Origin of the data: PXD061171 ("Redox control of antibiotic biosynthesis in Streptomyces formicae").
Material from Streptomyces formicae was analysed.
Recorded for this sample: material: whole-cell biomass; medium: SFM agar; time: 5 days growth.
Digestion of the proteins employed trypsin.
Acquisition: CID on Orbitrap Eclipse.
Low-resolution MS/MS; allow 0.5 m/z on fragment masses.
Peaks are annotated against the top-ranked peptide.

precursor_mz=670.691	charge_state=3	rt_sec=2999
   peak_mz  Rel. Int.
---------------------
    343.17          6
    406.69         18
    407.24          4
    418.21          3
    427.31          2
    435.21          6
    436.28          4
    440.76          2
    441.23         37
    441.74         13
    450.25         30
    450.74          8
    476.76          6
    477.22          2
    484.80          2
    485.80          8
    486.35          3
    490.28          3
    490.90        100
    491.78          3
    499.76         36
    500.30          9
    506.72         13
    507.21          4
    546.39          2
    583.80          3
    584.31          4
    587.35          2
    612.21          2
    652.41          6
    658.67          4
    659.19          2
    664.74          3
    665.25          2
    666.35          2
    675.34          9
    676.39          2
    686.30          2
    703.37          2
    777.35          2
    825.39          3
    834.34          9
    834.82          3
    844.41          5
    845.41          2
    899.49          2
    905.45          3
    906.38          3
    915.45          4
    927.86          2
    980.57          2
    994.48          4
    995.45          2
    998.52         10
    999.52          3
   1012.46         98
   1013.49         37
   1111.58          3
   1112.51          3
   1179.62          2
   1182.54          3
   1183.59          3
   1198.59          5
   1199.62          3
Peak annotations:
- 490.90: b7-H2O^2
- 1012.46: y10
- 1013.49: y10 isotope
- 441.23: y4-NH3 or b6-H2O^2
- 499.76: b7^2
- 450.25: b6^2
- 406.69: b5^2
- 506.72: y10^2
- 998.52: b7
- 675.34: b4
- 834.34: b14^2
- 343.17: y3
- 844.41: y8
- 1198.59: y12
- 915.45: y9
- 994.48: y10-H2O
- 1111.58: y11
- 999.52: b7 isotope
- 418.21: b1
- 583.80: b9^2
- 1199.62: y12 isotope
- 1112.51: y11 isotope
- 845.41: y8 isotope
- 676.39: b4 isotope
- 612.21: b10^2
- 995.45: y10-H2O isotope
- 686.30: y6
- 899.49: b6
Putative peptide: (tmtpro)-LGAEHSVPAGTVEDAPR [firm]
Mods: a TMTpro tag on the N-terminus
Formula: C80[13C]7H141N23[15N]2O29
Calculated mass: 2009.0503 Da
Matched intensity: 77%
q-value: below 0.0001
From protein: beta-N-acetylhexosaminidase (KY5_3101c, A0A291Q8U4)
Taxon: Streptomyces formicae
Neutral mass: 2009.051 Da